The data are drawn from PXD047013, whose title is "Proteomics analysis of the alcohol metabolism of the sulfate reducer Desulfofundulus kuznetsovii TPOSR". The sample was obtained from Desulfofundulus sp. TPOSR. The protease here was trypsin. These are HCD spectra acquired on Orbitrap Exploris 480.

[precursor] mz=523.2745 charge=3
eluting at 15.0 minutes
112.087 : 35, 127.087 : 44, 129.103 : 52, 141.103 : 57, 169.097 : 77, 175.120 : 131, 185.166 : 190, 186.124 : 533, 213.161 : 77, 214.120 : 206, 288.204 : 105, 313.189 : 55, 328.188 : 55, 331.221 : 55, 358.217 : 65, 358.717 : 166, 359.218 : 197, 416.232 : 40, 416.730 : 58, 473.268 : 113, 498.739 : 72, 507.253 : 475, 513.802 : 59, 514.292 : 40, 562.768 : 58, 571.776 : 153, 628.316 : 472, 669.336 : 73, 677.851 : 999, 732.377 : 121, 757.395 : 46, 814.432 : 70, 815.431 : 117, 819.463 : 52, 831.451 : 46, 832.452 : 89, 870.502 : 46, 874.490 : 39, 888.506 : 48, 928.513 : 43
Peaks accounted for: 175.120 [y1 +R], 331.221 [y2 +R], 507.253 [y8^2], 571.776 [y9^2 +E], 628.316 [y10^2 +L], 677.851 [y11^2 +V], 214.120 [b2 +NV], 313.189 [b3 +V], 498.739 [y8-NH3^2], 562.768 [y9-H2O^2], 669.336 [y11-NH3^2], 186.124 [a2], 185.166 [VL-CO internal], 213.161 [VL internal], 112.087 [imm. R-NH3]
Candidates:
1) NVVLEPMTSHERR, probability 99%
Modifications: none | Molecular formula: C65H110N22O21S | Theoretical neutral mass: 1566.7937 Da | Intensity explained: 66% | Measured neutral mass: 1566.802 Da | Stretches of unproven order: N1-V2, P6-E11